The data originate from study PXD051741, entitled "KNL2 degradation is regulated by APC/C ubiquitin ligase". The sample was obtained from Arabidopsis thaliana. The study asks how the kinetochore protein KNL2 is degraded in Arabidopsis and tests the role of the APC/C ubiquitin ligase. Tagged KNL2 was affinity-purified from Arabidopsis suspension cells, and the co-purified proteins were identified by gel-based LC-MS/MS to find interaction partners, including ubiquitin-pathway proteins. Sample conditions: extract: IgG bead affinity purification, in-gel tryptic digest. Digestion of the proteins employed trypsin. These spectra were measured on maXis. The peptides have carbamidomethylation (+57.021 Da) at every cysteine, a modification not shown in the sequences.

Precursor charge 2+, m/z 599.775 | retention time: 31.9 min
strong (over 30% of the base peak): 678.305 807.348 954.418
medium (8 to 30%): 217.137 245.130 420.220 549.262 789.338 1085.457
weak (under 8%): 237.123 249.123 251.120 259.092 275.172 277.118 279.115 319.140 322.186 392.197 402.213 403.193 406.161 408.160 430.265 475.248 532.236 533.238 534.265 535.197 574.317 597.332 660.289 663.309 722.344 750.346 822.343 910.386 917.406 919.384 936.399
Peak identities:
ion	m/z
y(4)	420.220
y(5)	549.262
y(6)	678.305
y(7)	807.348
y(8)	954.418
y(9)	1085.457
b(2)	245.130
b(3)	392.197
y(4)-H2O	402.213
y(4)-NH3	403.193
y(5)-NH3	532.236
y(6)-H2O	660.289
y(7)-H2O	789.338
y(8)-H2O	936.399
b(8)-H2O	919.384
a(2)	217.137
int(FE-CO)	249.123
int(MF-CO)	251.120
int(EE)	259.092
int(FE)	277.118
int(MF)	279.115
int(FEE)	406.161
int(MFE)	408.160
Top hit: IMFEEEGTSR
Estimated confidence: 99%
Calculated monoisotopic mass: 1197.5336 Da
Measured neutral mass: 1197.535 Da